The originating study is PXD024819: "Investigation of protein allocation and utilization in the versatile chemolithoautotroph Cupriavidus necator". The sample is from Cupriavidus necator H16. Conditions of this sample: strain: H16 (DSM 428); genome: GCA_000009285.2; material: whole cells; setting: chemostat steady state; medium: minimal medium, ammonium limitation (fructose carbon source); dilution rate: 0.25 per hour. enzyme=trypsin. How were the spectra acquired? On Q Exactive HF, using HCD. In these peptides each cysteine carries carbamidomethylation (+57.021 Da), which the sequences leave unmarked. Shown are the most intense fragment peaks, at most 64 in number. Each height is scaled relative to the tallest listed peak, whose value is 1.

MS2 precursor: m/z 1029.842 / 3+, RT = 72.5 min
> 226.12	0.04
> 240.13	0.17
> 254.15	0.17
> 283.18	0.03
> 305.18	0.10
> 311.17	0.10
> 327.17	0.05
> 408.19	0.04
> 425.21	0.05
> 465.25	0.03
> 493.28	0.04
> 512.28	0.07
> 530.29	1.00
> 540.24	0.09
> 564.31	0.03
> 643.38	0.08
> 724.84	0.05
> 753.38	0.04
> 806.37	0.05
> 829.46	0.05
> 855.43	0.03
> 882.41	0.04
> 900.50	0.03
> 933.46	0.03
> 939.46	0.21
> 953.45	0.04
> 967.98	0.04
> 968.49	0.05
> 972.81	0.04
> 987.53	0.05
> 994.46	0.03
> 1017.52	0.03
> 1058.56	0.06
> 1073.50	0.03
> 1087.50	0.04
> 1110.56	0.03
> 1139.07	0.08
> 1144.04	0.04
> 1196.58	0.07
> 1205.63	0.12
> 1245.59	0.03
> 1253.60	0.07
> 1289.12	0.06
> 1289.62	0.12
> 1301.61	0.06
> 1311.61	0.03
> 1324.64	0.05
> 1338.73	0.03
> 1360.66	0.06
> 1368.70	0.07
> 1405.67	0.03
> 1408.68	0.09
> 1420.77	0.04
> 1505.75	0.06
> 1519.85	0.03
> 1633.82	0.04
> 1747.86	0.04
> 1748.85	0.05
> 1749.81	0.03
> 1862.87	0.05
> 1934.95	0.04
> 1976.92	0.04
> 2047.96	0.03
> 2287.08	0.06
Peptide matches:
* ATVPAAANN[+0.9840]GWVAMVQHYFASAWIPQTGK [0.98]
Modifications: deamidation on N9
Formula: C142H207N37O39S
Monoisotopic mass: 3086.5073 Da
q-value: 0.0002
From protein: Membrane protein insertase YidC (yidC, Q0K5C1)
Taxon: Cupriavidus necator
Measured neutral mass: 3086.504 Da
Interpreted peaks:
| m/z | ion |
|---|---|
| 530.29 | y5 |
| 939.46 | y26+++ |
| 240.13 | internal-PAA |
| 254.15 | b3-H2O |
| 1289.62 | y23++ 13C |
| 1205.63 | y11 |
| 305.18 | y3 |
| 311.17 | internal-PAAA |
| 540.24 | internal-PAAANN[+0.9840] |
| 1408.68 | y26++ |
| 643.38 | y6 |
| 1139.07 | y20++ |
| 1368.70 | y12 |
| 1253.60 | y22++ |
| 1196.58 | y21++ |
| 512.28 | y5-H2O |
| 1058.56 | y10 |
| 1505.75 | y13 |
| 1289.12 | y23++ |
| 1324.64 | y24++ |
| 987.53 | y9 |
| 829.46 | y7 |
| 968.49 | y17++ 13C |
| 327.17 | internal-PQT |
| 425.21 | internal-PAAAN |
| 753.38 | y13++ |
| 1934.95 | y17 |
| 967.98 | y17++ |
| 226.12 | internal-PQ |
| 493.28 | b6-H2O |
| 1633.82 | y14 |
| 900.50 | y8 |
| 1017.52 | y18++ |
| 1110.56 | y19++ |
| 564.31 | b7-H2O |